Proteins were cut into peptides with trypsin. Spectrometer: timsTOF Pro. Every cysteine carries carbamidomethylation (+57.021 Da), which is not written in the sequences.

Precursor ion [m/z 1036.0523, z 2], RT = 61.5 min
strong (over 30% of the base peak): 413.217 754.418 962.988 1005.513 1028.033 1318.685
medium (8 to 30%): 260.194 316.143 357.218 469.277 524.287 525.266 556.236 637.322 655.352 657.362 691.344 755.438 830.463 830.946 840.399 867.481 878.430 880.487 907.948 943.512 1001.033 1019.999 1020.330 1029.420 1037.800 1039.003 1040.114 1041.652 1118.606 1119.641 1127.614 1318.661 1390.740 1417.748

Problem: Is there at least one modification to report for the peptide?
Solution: No reportable modification.

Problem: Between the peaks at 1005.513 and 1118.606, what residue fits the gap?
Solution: Spacing 113.093 -> leucine or isoleucine (L/I), residue mass 113.084.

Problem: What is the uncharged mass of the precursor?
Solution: Subtract 1.00728 from the m/z and multiply the result by 2: 2070.090 Da.

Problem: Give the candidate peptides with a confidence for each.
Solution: ANQVQIEGLINHPPWNLK
Certainty: 99%

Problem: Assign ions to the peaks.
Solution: y2 at 260.194; y3-NH3 at 357.218; b4 at 413.217; b6-NH3 at 637.322; y5 at 657.362; y6 at 754.418; b8 at 840.399; y16^2+ at 943.512; b17^2+ at 962.988; y8 at 1005.513; y9 at 1118.606; y12 at 1417.748

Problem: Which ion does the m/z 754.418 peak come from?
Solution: The ion at m/z 754.418 is y6, corresponding to the last 6 residues (PPWNLK), charge 1+.